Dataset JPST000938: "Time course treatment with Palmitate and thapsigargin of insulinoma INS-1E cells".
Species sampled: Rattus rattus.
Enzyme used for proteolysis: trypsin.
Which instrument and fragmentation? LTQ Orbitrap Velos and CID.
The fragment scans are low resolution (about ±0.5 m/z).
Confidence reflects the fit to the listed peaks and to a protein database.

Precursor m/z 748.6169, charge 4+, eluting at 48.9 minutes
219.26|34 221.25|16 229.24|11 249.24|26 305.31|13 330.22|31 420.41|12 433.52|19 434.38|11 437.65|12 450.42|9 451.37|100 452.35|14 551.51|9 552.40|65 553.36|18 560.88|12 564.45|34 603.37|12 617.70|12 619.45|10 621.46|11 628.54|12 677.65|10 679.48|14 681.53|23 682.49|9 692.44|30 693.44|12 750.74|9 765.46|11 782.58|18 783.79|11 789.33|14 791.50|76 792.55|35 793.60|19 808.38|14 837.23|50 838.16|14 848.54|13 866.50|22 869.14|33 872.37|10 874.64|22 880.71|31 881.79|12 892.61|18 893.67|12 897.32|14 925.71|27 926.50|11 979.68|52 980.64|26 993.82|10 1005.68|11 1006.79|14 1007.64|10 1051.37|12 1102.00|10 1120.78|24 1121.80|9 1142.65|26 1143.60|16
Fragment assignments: {"y1": 451.37, "y2": 552.40, "y3": 681.53, "y4": 782.58, "y13²⁺": 869.14, "y14²⁺": 925.71, "b3": 765.46, "b4": 866.50, "b5": 979.68, "b6": 1142.65, "b4-H2O": 848.54, "y1+i": 452.35, "y2+i": 553.36, "y3+i": 682.49, "b5+i": 980.64, "b6+i": 1143.60}
Proposed peptides:
1. [+304.2054]-QW[+31.9898]NTLYLC[+57.0215]GTDEYGTATETK[+304.2054] [leaning, 80%]
Observed mass: 2990.438 Da